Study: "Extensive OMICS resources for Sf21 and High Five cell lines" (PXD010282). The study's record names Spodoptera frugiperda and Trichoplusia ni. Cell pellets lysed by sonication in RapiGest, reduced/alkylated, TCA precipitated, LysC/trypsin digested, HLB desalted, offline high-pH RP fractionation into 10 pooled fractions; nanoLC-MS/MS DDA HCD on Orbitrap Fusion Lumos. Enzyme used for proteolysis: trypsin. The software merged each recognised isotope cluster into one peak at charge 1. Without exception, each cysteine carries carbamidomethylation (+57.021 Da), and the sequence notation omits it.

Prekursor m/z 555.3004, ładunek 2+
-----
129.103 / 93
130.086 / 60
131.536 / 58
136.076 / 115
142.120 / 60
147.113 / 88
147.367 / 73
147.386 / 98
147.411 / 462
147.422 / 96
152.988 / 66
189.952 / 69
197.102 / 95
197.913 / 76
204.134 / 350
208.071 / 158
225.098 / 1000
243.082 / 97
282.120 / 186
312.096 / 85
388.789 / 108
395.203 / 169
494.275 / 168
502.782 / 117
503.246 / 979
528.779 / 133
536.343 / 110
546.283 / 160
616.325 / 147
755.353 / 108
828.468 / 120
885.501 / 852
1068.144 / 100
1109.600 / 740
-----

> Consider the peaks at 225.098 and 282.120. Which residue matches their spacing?
Gap 57.022: glycine (G), residue mass 57.021.

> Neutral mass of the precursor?
The neutral mass is 1108.586 Da, from (m/z − 1.00728) × 2.

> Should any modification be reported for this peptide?
The answer is no.

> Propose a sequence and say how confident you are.
  SHGLVLPSDGK (99%)

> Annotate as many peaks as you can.
129.103 (y(1)-H2O); 130.086 (y(1)-NH3); 147.113 (y(1)); 197.102 (a(2)); 204.134 (y(2)); 225.098 (b(2)); 282.120 (b(3)); 395.203 (b(4)); 494.275 (b(5)); 502.782 (y(10)-H2O^2+); 503.246 (y(5)); 616.325 (y(6)); 885.501 (y(9)); 1109.600 (prec)

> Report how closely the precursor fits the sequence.
The computed m/z is 555.3011; the error is therefore -1.3 ppm.

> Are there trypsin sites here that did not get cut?
No missed sites.

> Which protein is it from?
aldehyde dehydrogenase (NAD(+)) (LOC113503573, A0A7E5WMP6, Trichoplusia ni), residues 150 to 160.